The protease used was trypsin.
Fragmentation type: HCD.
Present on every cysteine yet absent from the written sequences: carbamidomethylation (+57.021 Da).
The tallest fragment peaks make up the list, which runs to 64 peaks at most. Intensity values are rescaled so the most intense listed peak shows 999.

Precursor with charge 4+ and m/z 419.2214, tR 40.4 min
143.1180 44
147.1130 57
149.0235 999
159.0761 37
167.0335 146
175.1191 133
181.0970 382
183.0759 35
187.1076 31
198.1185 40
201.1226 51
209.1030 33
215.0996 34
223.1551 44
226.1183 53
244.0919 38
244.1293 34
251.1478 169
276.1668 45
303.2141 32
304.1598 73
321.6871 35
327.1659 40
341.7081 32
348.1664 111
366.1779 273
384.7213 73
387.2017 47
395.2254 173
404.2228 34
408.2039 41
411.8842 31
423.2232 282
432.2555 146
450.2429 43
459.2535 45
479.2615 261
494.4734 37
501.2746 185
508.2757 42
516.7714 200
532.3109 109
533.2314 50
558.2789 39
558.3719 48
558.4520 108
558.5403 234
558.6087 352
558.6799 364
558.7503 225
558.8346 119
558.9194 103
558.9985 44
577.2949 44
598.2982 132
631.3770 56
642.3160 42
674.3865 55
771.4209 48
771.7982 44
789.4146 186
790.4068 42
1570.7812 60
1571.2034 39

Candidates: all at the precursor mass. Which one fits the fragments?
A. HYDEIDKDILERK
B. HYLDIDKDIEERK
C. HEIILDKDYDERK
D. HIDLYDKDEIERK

Answer: D
Matched b and y ion counts: 3 for A, 8 for B, 3 for C and 12 for D.

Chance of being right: 90%
Fragment matches:
366.1779,b3
479.2615,b4
516.7714,y8++
789.4146,y6
251.1478,b2
432.2555,y3
598.2982,y9++
348.1664,b3-H2O
147.1130,y1
674.3865,y5
459.2535,y7++
223.1551,a2
450.2429,y7-H2O++
642.3160,b5
303.2141,y2